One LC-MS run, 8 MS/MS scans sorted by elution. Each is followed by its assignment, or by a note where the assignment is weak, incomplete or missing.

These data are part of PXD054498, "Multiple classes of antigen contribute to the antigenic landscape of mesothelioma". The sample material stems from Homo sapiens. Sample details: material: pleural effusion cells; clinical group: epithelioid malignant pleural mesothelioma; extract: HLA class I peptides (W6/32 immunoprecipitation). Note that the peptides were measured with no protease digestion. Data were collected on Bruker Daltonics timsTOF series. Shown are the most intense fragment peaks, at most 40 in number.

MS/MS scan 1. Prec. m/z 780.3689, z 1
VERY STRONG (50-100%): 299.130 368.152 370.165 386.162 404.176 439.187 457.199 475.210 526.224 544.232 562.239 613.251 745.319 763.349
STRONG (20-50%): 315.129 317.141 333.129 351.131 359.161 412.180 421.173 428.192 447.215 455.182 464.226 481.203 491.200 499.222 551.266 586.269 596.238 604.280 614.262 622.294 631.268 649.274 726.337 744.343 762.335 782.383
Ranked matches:
1. ASASSASSI	0.98
Interpreted peaks: 464.226 [y5] | 551.266 [y6] | 622.294 [y7] | 317.141 [b4] | 404.176 [b5] | 475.210 [b6] | 562.239 [b7] | 649.274 [b8] | 604.280 [y7-H2O] | 299.130 [b4-H2O] | 386.162 [b5-H2O] | 457.199 [b6-H2O] | 544.232 [b7-H2O] | 631.268 [b8-H2O] | 447.215 [a6] | 762.335 [parent-H2O] | 763.349 [parent-NH3]

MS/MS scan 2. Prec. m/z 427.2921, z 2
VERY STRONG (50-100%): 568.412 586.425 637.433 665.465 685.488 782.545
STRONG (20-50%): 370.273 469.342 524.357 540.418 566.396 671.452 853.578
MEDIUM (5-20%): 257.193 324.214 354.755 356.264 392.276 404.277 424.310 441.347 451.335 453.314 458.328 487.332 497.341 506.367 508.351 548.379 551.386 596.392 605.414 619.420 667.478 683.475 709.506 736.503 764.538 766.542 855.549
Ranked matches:
1. APVKKLVV	0.99
Interpreted peaks: 458.328 [y4] | 586.425 [y5] | 685.488 [y6] | 782.545 [y7] | 524.357 [b5] | 637.433 [b6] | 736.503 [b7] | 619.420 [b6-H2O] | 853.578 [parent] | 257.193 [internal KK] | 356.264 [internal VKK] | 370.273 [internal KKL] | 453.314 [internal PVKK] | 469.342 [internal VKKL] | 566.396 [internal PVKKL] | 665.465 [internal PVKKLV]

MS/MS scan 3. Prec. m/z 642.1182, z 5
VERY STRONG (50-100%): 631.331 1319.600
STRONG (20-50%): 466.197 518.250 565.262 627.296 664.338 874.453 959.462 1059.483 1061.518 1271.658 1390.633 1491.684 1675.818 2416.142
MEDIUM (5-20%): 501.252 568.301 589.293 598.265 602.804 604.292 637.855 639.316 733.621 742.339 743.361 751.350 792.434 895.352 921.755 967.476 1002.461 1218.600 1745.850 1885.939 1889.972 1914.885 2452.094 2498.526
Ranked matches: not identified

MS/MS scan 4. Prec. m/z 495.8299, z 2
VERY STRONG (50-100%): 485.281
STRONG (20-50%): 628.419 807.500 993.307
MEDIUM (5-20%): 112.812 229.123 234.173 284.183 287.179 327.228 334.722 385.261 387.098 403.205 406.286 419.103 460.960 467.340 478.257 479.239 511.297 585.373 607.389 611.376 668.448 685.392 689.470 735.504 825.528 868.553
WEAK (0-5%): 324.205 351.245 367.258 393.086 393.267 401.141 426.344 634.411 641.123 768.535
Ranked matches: unidentified

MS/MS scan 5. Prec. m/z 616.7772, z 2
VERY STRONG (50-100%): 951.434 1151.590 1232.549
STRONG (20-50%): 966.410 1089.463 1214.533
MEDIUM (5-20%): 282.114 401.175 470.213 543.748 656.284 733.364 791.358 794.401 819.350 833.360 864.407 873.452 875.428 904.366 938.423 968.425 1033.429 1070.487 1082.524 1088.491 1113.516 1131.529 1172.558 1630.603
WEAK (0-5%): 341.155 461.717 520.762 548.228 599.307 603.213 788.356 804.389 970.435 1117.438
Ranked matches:
1. GSHSMRYFFT	0.99
Interpreted peaks: 733.364 [y5] | 864.407 [y6] | 951.434 [y7] | 1088.491 [y8] | 282.114 [b3] | 656.284 [b6] | 819.350 [b7] | 966.410 [b8] | 1113.516 [b9] | 1070.487 [y8-H2O] | 401.175 [b7-H2O++] | 548.228 [b9-H2O++] | 791.358 [a7] | 938.423 [a8] | 1232.549 [parent]

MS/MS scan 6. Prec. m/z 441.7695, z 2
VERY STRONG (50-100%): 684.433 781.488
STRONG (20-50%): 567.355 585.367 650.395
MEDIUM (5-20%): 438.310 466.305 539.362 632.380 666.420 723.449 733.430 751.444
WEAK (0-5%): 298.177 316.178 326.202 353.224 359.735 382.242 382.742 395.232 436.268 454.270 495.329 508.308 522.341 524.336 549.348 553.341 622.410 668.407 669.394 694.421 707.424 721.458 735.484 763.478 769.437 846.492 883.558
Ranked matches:
1. TPVRLPSI	0.95
Interpreted peaks: 316.178 [y3] | 585.367 [y5] | 684.433 [y6] | 781.488 [y7] | 298.177 [b3] | 454.270 [b4] | 567.355 [b5] | 751.444 [b7] | 666.420 [y6-H2O] | 763.478 [y7-H2O] | 382.242 [y7-H2O++] | 382.742 [y7-NH3++] | 436.268 [b4-H2O] | 549.348 [b5-H2O] | 733.430 [b7-H2O] | 539.362 [a5] | 723.449 [a7] | 353.224 [internal PVR] | 466.305 [internal PVRL] | 650.395 [internal PVRLPS]

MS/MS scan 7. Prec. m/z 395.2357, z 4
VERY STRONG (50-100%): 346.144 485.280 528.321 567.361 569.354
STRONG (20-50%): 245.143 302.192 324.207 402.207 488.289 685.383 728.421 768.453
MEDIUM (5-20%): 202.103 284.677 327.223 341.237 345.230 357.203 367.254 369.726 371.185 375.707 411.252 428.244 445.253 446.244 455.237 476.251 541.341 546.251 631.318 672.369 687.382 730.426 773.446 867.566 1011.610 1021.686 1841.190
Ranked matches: no peptide assigned

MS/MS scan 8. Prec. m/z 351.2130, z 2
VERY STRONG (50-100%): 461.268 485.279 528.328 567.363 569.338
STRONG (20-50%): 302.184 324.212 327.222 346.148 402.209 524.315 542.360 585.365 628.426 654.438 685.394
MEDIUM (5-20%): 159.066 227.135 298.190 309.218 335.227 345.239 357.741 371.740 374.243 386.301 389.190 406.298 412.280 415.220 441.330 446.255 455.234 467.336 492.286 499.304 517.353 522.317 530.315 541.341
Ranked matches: unidentified